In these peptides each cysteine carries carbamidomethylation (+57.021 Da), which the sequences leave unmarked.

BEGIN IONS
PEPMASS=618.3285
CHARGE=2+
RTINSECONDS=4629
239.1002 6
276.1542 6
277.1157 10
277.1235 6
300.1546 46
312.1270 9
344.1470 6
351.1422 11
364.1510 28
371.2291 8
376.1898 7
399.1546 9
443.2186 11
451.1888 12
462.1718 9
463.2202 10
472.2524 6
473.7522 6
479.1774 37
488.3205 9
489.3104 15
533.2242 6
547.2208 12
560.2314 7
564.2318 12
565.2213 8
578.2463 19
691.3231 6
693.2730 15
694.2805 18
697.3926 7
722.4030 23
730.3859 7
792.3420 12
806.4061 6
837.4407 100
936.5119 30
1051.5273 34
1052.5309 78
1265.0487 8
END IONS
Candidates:
1. AIDVDSFEVIK (prob. 90%)
Mods: none; Chemical formula: C56H90N12O19; Monoisotopic mass: 1234.6445 Da; Explained intensity: 45%; Bond coverage: 4 of 10; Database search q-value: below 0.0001; Protein: Eukaryotic translation initiation factor 3 subunit I (sum1, P79083); Residues: 217-227
Ion assignments: 300.1546: b3; 364.1510: internal-SFE; 463.2202: internal-SFEV; 479.1774: internal-DSFE; 722.4030: y6; 837.4407: y7; 936.5119: y8; 1051.5273: y9

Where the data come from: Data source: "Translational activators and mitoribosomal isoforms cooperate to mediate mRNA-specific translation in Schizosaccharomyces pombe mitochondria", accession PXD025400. This sample is of Schizosaccharomyces pombe 927 origin. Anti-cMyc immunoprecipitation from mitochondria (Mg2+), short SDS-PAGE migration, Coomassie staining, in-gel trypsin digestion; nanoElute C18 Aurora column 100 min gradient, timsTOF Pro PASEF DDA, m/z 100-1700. Experimental condition: material: mitochondria; extract: anti-cMyc immunoprecipitate. The digestion used trypsin. Source instrument: timsTOF Pro.